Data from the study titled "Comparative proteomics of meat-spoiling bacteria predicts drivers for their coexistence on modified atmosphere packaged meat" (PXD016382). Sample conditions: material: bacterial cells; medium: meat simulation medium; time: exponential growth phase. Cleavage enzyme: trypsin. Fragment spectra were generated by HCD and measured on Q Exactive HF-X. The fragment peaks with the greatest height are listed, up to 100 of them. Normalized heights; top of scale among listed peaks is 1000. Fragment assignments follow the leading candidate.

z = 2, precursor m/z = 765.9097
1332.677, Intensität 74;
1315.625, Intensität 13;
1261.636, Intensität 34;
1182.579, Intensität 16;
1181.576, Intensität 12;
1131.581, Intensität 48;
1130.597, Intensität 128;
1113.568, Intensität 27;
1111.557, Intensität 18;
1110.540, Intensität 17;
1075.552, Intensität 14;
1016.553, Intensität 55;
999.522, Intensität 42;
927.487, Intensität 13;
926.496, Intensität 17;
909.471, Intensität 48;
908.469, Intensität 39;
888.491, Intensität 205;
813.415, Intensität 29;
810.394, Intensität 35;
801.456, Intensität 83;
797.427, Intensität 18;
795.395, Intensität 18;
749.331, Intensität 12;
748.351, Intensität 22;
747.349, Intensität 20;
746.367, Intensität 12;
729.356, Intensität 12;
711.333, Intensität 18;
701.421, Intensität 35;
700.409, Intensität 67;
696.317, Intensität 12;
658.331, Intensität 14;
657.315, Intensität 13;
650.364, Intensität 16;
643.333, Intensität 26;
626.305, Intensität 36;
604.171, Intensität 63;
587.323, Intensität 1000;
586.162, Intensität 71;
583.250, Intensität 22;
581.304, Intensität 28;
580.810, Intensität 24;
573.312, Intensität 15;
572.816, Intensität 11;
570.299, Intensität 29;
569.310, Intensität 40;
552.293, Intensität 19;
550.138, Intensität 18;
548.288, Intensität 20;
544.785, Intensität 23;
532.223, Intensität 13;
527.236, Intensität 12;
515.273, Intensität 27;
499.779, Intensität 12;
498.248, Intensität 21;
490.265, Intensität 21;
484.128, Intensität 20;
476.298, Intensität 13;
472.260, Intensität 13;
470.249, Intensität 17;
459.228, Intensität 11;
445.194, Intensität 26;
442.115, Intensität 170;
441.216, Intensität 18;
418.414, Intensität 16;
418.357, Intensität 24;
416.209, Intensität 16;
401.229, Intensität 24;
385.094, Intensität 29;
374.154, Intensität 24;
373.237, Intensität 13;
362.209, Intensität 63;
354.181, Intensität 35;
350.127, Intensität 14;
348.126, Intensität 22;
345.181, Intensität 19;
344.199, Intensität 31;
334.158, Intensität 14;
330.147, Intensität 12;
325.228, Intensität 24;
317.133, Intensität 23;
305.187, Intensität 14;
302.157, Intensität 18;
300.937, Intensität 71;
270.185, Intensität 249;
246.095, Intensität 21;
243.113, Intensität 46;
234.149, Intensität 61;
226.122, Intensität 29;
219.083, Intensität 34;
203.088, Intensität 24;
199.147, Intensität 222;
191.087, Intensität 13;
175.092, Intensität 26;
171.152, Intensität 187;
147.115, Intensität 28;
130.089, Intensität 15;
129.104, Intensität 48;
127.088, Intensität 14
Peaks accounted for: y1-H2O (129.104) | y1-NH3 (130.089) | y1 (147.115) | a2 (171.152) | internal-AM-CO (175.092) | b2 (199.147) | internal-AM (203.088) | internal-PQ (226.122) | y2 (234.149) | internal-NQ (243.113) | internal-MN (246.095) | b3 (270.185) | internal-VAM (302.157) | internal-AMN (317.133) | internal-NQS (330.147) | y3-H2O (344.199) | y3-NH3 (345.181) | internal-PQQ (354.181) | y3 (362.209) | internal-MNQ (374.154) | b4 (401.229) | internal-PQQS (441.216) | internal-AMNQ (445.194) | y4-H2O (472.260) | y4 (490.265) | b5-NH3 (498.248) | y9-H2O++ (499.779) | b5 (515.273) | y5-H2O (569.310) | y5-NH3 (570.299) | y5 (587.323) | b6-NH3 (626.305) | b6 (643.333) | y12-NH3++ (658.331) | y6 (700.409) | y7 (801.456) | y8 (888.491) | b9-H2O (926.496) | y9-NH3 (999.522) | y9 (1016.553) | y10-NH3 (1113.568) | y10 (1130.597) | y11 (1261.636) | y12 (1332.677)
Candidate sequences:
  VVAMNQSTIPQQSK, probability 0.99
PTMs: none
Formula: C64H111N19O22S
Theoretical neutral mass: 1529.7872 Da
Precursor mass error: +11.5 ppm
Bond coverage: 12 of 13
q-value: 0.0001
Source protein: Cell division protein SepF (sepF, A0AAW9K9C4)
Location: 66-79
Protein's organism: Carnobacterium maltaromaticum
Measured neutral mass: 1529.805 Da
Order not shown by the fragments: none